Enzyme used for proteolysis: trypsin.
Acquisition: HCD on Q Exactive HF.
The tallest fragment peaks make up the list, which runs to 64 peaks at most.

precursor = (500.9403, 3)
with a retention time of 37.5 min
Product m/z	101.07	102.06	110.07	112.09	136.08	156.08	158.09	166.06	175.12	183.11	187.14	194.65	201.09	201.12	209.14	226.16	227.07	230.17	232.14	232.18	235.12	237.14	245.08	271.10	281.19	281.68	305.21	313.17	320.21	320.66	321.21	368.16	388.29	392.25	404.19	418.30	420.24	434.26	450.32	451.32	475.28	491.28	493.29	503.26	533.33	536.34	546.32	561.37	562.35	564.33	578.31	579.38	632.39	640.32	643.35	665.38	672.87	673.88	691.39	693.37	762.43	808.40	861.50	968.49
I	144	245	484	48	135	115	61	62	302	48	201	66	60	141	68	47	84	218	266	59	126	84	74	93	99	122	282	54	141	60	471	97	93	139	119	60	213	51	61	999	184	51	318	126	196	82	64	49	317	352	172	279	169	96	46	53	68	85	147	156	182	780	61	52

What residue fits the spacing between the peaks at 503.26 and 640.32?
A gap of 137.06 fits histidine (H), residue mass 137.06.

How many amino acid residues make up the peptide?
It has 12 residues.

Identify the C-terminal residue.
Arginine, i.e. R.

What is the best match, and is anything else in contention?
  [TMTpro]-EGSLAVHVGDGR (0.99)

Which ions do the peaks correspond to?
immonium E at 102.06; immonium H at 110.07; immonium R-NH3 at 112.09; y1-NH3+ at 158.09; y1+ at 175.12; y2+ at 232.14; cleaved tag at 305.21; y6++ at 320.66; y4+ at 404.19; b1+ at 434.26; b2+ at 491.28; y5+ at 503.26; b3+ at 578.31; y6+ at 640.32; b4+ at 691.39; b5+ at 762.43; b6+ at 861.50

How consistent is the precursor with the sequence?
By calculation the m/z is 500.9412, which means an error of -1.7 ppm.

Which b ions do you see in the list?
b1, b2, b3, b4, b5 and b6.

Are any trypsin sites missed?
It has none.

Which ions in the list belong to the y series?
y1, y2, y4, y5 and y6.